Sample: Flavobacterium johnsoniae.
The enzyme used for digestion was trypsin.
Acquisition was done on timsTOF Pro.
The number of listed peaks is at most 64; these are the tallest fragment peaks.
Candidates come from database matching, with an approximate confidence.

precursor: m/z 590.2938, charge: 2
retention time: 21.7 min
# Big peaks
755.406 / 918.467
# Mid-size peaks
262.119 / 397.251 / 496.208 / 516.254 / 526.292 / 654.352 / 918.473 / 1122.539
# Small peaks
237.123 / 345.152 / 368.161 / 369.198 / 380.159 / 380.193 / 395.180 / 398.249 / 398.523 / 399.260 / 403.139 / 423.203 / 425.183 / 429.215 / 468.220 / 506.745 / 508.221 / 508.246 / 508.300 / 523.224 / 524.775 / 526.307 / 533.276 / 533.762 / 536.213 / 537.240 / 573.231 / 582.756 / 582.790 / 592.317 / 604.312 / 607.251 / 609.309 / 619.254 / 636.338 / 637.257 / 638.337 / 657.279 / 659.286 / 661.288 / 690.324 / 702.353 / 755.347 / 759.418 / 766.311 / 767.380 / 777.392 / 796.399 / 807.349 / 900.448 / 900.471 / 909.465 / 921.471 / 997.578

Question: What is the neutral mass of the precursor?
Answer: The m/z less the proton mass (1.00728), all multiplied by 2, is 1178.573 Da.

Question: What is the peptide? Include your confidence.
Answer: GGFYTQEHIK
Match probability: 0.99

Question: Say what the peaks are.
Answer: 262.119 (b3), 368.161 (GFY internal), 369.198 (y6-H2O²⁺), 380.193 (EHI internal), 397.251 (y3), 425.183 (b4), 508.221 (b5-H2O), 526.292 (y4), 533.276 (y8²⁺), 636.338 (y5-H2O), 637.257 (b6-NH3), 654.352 (y5), 755.406 (y6), 766.311 (b7-NH3), 900.448 (y7-H2O), 918.467 (y7), 1122.539 (y9)

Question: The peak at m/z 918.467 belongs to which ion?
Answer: The peak at m/z 918.467 comes from y7, that is, the last 7 residues (YTQEHIK), charge 1+.

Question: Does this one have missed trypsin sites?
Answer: No missed cleavages.

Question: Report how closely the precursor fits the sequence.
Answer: theoretical_mz=590.2933; error=+0.9 ppm.